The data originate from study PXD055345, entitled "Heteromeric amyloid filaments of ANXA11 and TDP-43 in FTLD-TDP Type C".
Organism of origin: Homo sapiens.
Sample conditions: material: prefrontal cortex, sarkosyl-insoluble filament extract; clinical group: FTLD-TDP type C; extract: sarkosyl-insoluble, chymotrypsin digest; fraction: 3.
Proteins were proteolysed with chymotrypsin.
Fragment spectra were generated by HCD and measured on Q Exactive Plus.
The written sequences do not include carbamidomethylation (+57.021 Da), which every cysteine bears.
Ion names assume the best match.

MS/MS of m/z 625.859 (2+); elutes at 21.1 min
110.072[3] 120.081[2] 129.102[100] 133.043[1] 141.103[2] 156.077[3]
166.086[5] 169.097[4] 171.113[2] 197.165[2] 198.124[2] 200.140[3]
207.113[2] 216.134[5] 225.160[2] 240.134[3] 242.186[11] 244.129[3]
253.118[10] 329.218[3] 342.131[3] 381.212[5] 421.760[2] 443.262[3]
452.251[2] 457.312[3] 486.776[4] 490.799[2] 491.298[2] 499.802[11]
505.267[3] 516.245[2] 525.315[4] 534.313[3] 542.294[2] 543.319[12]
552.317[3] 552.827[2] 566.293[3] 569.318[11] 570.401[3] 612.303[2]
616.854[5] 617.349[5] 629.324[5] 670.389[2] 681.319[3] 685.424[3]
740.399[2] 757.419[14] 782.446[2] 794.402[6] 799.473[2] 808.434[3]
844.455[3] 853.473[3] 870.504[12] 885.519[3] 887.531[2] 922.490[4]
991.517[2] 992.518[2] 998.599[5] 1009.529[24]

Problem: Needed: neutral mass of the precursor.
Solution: 1249.703 Da, i.e. (m/z − 1.00728) × 2.

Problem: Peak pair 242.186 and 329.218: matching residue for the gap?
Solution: Taking the difference yields 87.032, in agreement with serine (S), residue mass 87.032.

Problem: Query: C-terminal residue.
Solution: The residue is phenylalanine (F).

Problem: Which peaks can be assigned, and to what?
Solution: y1 +F = 166.086 | y2 +S = 253.118 | y3 +K = 381.212 | y4 +A = 452.251 | y5 +N = 566.293 | y6 +D = 681.319 | y7 +I = 794.402 | y8 +K = 922.490 | y9 +S = 1009.529 | y9 2+ = 505.267 | y10 2+ +K = 569.318 | b2 +IK = 242.186 | b3 +S = 329.218 | b4 +K = 457.312 | b5 +I = 570.401 | b6 +D = 685.424 | b7 +N = 799.473 | b8 +A = 870.504 | b9 +K = 998.599 | b9 2+ = 499.802 | b10 2+ +S = 543.319 | y9-H2O = 991.517 | b2-NH3 = 225.160 | b7-NH3 = 782.446 | b8-NH3 = 853.473 | b9-H2O 2+ = 490.799 | b10-H2O 2+ = 534.313 | precursor-H2O 2+ = 616.854 | precursor-NH3 2+ = 617.349 | int. KS-H2O = 198.124 | int. AK = 200.140 | int. KS = 216.134 | imm. F = 120.081 | b9-H2O 2+ isotope = 491.298

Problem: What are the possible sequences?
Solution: IKSKIDNAKSF, near certain, 99%

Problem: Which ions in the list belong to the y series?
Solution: y1, y2, y3, y4, y5, y6, y7, y8, y9 and y10.

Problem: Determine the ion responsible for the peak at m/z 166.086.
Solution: m/z 166.086 is identified as y1, representing the last residue (F), charge 1+.

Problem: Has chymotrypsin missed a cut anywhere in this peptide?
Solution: Zero missed sites.

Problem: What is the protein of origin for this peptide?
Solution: Cytoplasmic dynein 1 heavy chain 1 (DYNC1H1, Q14204), residues 1826 to 1836.